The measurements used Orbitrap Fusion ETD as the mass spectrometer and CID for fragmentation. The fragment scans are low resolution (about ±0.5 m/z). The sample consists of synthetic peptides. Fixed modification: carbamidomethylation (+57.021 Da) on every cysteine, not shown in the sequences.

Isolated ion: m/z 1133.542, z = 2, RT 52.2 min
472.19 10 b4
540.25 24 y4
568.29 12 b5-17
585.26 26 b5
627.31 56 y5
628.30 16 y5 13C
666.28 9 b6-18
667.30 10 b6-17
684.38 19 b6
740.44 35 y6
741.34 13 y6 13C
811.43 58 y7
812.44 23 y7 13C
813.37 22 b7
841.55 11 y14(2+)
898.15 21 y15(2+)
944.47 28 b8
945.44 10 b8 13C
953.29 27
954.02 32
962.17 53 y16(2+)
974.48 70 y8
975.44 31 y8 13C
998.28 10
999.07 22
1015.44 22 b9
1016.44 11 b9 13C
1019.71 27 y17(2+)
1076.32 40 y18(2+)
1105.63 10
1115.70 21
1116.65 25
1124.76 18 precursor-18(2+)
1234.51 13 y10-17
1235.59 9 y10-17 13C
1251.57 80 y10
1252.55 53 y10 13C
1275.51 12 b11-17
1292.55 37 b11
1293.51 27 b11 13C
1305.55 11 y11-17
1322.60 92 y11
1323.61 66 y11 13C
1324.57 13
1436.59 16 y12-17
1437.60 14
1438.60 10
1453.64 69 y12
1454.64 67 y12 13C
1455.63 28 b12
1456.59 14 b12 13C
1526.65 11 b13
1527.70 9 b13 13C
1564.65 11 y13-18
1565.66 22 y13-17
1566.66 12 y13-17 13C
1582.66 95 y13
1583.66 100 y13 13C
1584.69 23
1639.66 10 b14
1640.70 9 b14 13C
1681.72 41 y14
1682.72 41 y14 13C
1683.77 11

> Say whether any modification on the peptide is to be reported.
No modifications to list.

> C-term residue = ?
K (lysine).

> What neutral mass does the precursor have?
2265.069 Da, i.e. (m/z − 1.00728) × 2.

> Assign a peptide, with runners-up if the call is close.
DLDQLVEMANYYALSHQQK
Confidence: very high, 99%

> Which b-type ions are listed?
b4, b5, b6, b7, b8, b9, b11, b12, b13 and b14.

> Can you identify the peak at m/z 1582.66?
Peak m/z 1582.66 -> y13: the last 13 residues (EMANYYALSHQQK), charge 1+.

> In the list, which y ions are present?
y4, y5, y6, y7, y8, y10, y11, y12, y13, y14, y15, y16, y17 and y18.